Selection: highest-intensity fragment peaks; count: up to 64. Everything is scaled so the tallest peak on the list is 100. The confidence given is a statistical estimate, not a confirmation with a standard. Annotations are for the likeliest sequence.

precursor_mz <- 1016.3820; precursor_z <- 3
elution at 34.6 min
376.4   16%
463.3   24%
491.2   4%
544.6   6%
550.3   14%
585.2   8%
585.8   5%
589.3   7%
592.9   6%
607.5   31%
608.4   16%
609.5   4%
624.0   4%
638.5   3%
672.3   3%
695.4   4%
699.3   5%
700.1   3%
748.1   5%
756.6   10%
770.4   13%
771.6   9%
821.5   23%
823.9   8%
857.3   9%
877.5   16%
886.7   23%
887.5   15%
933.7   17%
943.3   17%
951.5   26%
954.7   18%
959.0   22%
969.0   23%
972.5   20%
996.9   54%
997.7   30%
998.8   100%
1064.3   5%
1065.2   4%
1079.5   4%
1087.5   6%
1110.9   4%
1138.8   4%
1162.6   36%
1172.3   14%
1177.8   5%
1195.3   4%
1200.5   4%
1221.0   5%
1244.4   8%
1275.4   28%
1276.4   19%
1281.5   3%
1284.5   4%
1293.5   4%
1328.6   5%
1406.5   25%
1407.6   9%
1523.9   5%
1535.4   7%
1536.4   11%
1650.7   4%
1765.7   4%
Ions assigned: 376.4 y_1 +K[TMT6plex] | 463.3 y_2 +S | 550.3 y_3 +S | 607.5 y_4 +G | 770.4 y_5 +Y | 699.3 y_10++ | 756.6 y_11++ +D | 821.5 y_12++ +E | 886.7 y_13++ +M | 943.3 y_14++ +L | 1138.8 y_17++ +EDF | 1162.6 b_8 | 1275.4 b_9 +L | 1406.5 b_10 +M | 1535.4 b_11 +E | 1650.7 b_12 +D | 1765.7 b_13 +D | 998.8 b_15++ +DD | 1221.0 b_18++ +S[Phospho]DY | 954.7 y_7-H3PO4 | 592.9 y_9-H3PO4++ | 1064.3 b_8-H3PO4 | 1172.3 b_18-H3PO4++ | 1200.5 b_19-H3PO4++ | 608.4 y_4 iso1 | 1065.2 b_8-H3PO4 iso1 | 1276.4 b_9 iso1 | 1407.6 b_10 iso1
Leading candidate: [TMT6plex]-DS[Phospho]GSDEDFLMEDDDDS[Phospho]DYGSSK[TMT6plex] (low, 50%); [TMT6plex]-DSGS[Phospho]DEDFLMEDDDDS[Phospho]DYGSSK[TMT6plex] (low, 45%)
Measured neutral mass: 3046.124 Da

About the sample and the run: The sample under study is from Homo sapiens. Conditions of this sample: strain: ALL-5 primary acute lymphoblastic leukemia cells; material: cells (G1 phase, elutriated); health: acute lymphoblastic leukemia; medium: Iscove's Modified Dulbecco's Medium with supplements; extract: phosphopeptide enriched (TiO2 and Fe-NTA). Digest: trypsin. Note that the instrument was Orbitrap Fusion Lumos. MS2 resolution: low (0.5 m/z tolerance).